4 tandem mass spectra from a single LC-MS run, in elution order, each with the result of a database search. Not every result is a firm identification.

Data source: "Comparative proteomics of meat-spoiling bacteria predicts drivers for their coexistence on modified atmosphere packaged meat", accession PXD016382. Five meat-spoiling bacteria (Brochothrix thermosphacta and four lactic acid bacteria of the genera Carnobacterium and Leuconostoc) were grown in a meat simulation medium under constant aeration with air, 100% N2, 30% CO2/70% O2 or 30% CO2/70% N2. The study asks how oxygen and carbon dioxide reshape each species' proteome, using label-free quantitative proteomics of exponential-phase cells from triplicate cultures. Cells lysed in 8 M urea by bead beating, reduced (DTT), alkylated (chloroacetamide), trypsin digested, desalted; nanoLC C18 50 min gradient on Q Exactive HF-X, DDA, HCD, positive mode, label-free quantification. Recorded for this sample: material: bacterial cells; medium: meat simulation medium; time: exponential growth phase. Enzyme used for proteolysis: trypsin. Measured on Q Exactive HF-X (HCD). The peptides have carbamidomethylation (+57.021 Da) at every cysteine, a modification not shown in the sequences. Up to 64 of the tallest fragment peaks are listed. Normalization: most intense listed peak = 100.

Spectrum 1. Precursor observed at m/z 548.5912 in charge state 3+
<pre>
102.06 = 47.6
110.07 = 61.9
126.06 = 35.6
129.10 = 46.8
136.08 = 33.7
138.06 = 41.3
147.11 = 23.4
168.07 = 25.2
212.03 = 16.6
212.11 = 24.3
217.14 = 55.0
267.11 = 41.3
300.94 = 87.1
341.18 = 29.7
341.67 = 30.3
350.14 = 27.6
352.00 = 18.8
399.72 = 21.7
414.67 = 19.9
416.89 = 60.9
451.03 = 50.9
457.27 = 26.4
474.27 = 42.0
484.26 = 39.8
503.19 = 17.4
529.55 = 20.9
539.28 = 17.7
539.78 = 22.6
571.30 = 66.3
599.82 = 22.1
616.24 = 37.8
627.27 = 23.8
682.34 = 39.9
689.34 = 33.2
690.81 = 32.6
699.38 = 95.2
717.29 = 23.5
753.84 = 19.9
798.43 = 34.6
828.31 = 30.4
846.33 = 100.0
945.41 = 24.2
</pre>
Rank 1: HEGYETEVQN(-nh3)NGRK
Confidence in the match: 55%
Alternatives: HEGYETEVQNN(-nh3)GRK (confidence 15%); anything else (confidence 30%)
Marked peaks (top candidate):
<pre>
102.06 = 47.6 immonium E
110.07 = 61.9 immonium H
126.06 = 35.6 ?
129.10 = 46.8 y1-H2O
136.08 = 33.7 immonium Y
138.06 = 41.3 ?
147.11 = 23.4 y1
168.07 = 25.2 ?
212.03 = 16.6 ?
212.11 = 24.3 ?
217.14 = 55.0 ?
267.11 = 41.3 b2
300.94 = 87.1 ?
341.18 = 29.7 ?
341.67 = 30.3 y6-NH3 2+
350.14 = 27.6 b6-H2O 2+
352.00 = 18.8 ?
399.72 = 21.7 y7 2+
414.67 = 19.9 b7-H2O 2+
416.89 = 60.9 ?
451.03 = 50.9 ?
457.27 = 26.4 ?
474.27 = 42.0 y4
484.26 = 39.8 ?
503.19 = 17.4 ?
529.55 = 20.9 ?
539.28 = 17.7 ?
539.78 = 22.6 ?
571.30 = 66.3 y5
599.82 = 22.1 ?
616.24 = 37.8 b5
627.27 = 23.8 ?
682.34 = 39.9 y6-NH3
689.34 = 33.2 y12 2+
690.81 = 32.6 ?
699.38 = 95.2 ?
717.29 = 23.5 b6
753.84 = 19.9 y13 2+
798.43 = 34.6 y7
828.31 = 30.4 b7-H2O
846.33 = 100.0 b7
945.41 = 24.2 b8
</pre>

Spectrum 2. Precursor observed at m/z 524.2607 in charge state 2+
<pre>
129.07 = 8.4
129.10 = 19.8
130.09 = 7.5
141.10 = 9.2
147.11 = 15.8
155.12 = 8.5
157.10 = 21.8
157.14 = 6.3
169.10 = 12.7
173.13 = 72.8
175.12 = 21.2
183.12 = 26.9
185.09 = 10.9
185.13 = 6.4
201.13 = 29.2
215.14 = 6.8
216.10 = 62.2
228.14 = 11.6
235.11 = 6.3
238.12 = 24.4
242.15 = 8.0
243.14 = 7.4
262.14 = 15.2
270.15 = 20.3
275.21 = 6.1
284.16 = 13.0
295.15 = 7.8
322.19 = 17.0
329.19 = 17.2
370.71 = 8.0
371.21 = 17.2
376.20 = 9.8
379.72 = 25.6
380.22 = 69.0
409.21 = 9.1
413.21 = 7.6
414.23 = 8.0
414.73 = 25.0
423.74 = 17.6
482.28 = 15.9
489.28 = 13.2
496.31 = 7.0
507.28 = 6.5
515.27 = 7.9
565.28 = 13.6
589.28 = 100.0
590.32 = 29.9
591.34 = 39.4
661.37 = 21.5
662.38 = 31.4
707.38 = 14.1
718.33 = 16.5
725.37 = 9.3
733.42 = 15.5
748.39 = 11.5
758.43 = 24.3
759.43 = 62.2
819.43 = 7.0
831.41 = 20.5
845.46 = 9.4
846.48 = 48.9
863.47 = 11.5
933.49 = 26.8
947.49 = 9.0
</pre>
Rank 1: TNLEPGMER selected as M+1
Confidence in the match: 95%
Marked peaks:
<pre>
129.07 = 8.4 ?
129.10 = 19.8 ?
130.09 = 7.5 ?
141.10 = 9.2 ?
147.11 = 15.8 ?
155.12 = 8.5 ?
157.10 = 21.8 ?
157.14 = 6.3 ?
169.10 = 12.7 ?
173.13 = 72.8 ?
175.12 = 21.2 y1
183.12 = 26.9 ?
185.09 = 10.9 ?
185.13 = 6.4 ?
201.13 = 29.2 ?
215.14 = 6.8 ?
216.10 = 62.2 b2
228.14 = 11.6 ?
235.11 = 6.3 ?
238.12 = 24.4 ?
242.15 = 8.0 ?
243.14 = 7.4 ?
262.14 = 15.2 ?
270.15 = 20.3 ?
275.21 = 6.1 ?
284.16 = 13.0 ?
295.15 = 7.8 y5 2+
322.19 = 17.0 ?
329.19 = 17.2 b3
370.71 = 8.0 ?
371.21 = 17.2 ?
376.20 = 9.8 ?
379.72 = 25.6 ?
380.22 = 69.0 ?
409.21 = 9.1 ?
413.21 = 7.6 ?
414.23 = 8.0 ?
414.73 = 25.0 ?
423.74 = 17.6 ?
482.28 = 15.9 ?
489.28 = 13.2 ?
496.31 = 7.0 ?
507.28 = 6.5 ?
515.27 = 7.9 ?
565.28 = 13.6 ?
589.28 = 100.0 y5
590.32 = 29.9 ?
591.34 = 39.4 ?
661.37 = 21.5 ?
662.38 = 31.4 ?
707.38 = 14.1 ?
718.33 = 16.5 y6
725.37 = 9.3 ?
733.42 = 15.5 ?
748.39 = 11.5 ?
758.43 = 24.3 ?
759.43 = 62.2 ?
819.43 = 7.0 ?
831.41 = 20.5 y7
845.46 = 9.4 ?
846.48 = 48.9 ?
863.47 = 11.5 ?
933.49 = 26.8 ?
947.49 = 9.0 ?
</pre>

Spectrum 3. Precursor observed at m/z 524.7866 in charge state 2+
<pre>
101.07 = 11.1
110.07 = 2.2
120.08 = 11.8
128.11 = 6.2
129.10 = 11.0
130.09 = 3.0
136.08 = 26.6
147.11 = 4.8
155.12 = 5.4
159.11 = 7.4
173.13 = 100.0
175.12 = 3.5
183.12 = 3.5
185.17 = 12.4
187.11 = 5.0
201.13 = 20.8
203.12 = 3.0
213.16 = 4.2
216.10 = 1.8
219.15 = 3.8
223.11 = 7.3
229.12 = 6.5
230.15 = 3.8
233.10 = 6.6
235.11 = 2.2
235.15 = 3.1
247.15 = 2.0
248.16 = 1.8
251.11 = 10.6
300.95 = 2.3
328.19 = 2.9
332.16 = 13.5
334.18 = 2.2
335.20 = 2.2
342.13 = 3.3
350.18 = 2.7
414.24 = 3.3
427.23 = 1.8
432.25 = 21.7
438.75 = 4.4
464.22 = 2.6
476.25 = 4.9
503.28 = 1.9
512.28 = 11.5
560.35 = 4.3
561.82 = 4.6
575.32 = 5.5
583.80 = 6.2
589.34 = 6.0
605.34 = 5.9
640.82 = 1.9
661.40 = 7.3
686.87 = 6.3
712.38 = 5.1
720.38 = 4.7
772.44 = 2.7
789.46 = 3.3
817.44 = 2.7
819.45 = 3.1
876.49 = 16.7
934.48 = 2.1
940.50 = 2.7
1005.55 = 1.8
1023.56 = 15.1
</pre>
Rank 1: LDVMISNQK selected as M+1
Confidence in the match: 90%
Marked peaks:
<pre>
101.07 = 11.1 immonium Q
110.07 = 2.2 ?
120.08 = 11.8 ?
128.11 = 6.2 ?
129.10 = 11.0 y1-H2O
130.09 = 3.0 y1-NH3
136.08 = 26.6 ?
147.11 = 4.8 y1
155.12 = 5.4 ?
159.11 = 7.4 ?
173.13 = 100.0 ?
175.12 = 3.5 ?
183.12 = 3.5 ?
185.17 = 12.4 ?
187.11 = 5.0 ?
201.13 = 20.8 a2
203.12 = 3.0 ?
213.16 = 4.2 ?
216.10 = 1.8 ?
219.15 = 3.8 ?
223.11 = 7.3 ?
229.12 = 6.5 b2
230.15 = 3.8 ?
233.10 = 6.6 ?
235.11 = 2.2 ?
235.15 = 3.1 ?
247.15 = 2.0 ?
248.16 = 1.8 ?
251.11 = 10.6 ?
300.95 = 2.3 ?
328.19 = 2.9 b3
332.16 = 13.5 ?
334.18 = 2.2 ?
335.20 = 2.2 ?
342.13 = 3.3 ?
350.18 = 2.7 ?
414.24 = 3.3 ?
427.23 = 1.8 ?
432.25 = 21.7 ?
438.75 = 4.4 ?
464.22 = 2.6 ?
476.25 = 4.9 y4
503.28 = 1.9 ?
512.28 = 11.5 ?
560.35 = 4.3 ?
561.82 = 4.6 ?
575.32 = 5.5 ?
583.80 = 6.2 ?
589.34 = 6.0 y5
605.34 = 5.9 ?
640.82 = 1.9 ?
661.40 = 7.3 ?
686.87 = 6.3 ?
712.38 = 5.1 ?
720.38 = 4.7 y6
772.44 = 2.7 ?
789.46 = 3.3 ?
817.44 = 2.7 ?
819.45 = 3.1 y7
876.49 = 16.7 ?
934.48 = 2.1 y8
940.50 = 2.7 ?
1005.55 = 1.8 ?
1023.56 = 15.1 ?
</pre>

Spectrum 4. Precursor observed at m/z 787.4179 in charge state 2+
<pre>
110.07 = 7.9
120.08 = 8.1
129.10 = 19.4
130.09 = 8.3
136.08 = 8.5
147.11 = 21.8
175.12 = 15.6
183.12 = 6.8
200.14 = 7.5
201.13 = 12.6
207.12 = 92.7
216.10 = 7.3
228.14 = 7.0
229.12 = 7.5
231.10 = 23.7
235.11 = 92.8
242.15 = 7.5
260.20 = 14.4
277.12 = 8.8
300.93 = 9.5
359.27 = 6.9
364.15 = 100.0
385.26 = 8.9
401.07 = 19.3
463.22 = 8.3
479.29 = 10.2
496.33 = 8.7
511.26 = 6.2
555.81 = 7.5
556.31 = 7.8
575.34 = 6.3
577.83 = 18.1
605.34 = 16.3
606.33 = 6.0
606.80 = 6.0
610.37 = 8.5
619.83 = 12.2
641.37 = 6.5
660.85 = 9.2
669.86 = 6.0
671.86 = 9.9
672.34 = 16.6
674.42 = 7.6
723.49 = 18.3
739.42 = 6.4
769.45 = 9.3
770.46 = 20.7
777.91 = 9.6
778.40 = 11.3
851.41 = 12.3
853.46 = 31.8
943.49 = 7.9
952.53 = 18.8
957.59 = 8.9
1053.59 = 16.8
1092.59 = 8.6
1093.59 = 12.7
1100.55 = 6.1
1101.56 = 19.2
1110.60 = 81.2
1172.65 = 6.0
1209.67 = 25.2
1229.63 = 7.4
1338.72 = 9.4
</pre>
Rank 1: SFEVGTVNENHVLK selected as M+1
Confidence in the match: 99%
Marked peaks:
<pre>
110.07 = 7.9 immonium H
120.08 = 8.1 immonium F
129.10 = 19.4 y1-H2O
130.09 = 8.3 y1-NH3
136.08 = 8.5 ?
147.11 = 21.8 y1
175.12 = 15.6 ?
183.12 = 6.8 internal-TV-H2O
200.14 = 7.5 ?
201.13 = 12.6 internal-TV
207.12 = 92.7 a2
216.10 = 7.3 ?
228.14 = 7.0 ?
229.12 = 7.5 internal-EV
231.10 = 23.7 ?
235.11 = 92.8 b2
242.15 = 7.5 ?
260.20 = 14.4 y2
277.12 = 8.8 internal-FE
300.93 = 9.5 ?
359.27 = 6.9 y3
364.15 = 100.0 b3
385.26 = 8.9 ?
401.07 = 19.3 ?
463.22 = 8.3 b4
479.29 = 10.2 ?
496.33 = 8.7 y4
511.26 = 6.2 ?
555.81 = 7.5 y10 2+
556.31 = 7.8 y10 2+ isotope
575.34 = 6.3 ?
577.83 = 18.1 ?
605.34 = 16.3 y11 2+
606.33 = 6.0 ?
606.80 = 6.0 ?
610.37 = 8.5 y5
619.83 = 12.2 ?
641.37 = 6.5 ?
660.85 = 9.2 y12-H2O 2+
669.86 = 6.0 y12 2+
671.86 = 9.9 ?
672.34 = 16.6 ?
674.42 = 7.6 ?
723.49 = 18.3 ?
739.42 = 6.4 y6
769.45 = 9.3 ?
770.46 = 20.7 ?
777.91 = 9.6 precursor-H2O 2+
778.40 = 11.3 precursor-NH3 2+
851.41 = 12.3 ?
853.46 = 31.8 y7
943.49 = 7.9 ?
952.53 = 18.8 y8
957.59 = 8.9 ?
1053.59 = 16.8 y9
1092.59 = 8.6 y10-H2O
1093.59 = 12.7 y10-H2O isotope
1100.55 = 6.1 ?
1101.56 = 19.2 ?
1110.60 = 81.2 y10
1172.65 = 6.0 ?
1209.67 = 25.2 y11
1229.63 = 7.4 ?
1338.72 = 9.4 y12
</pre>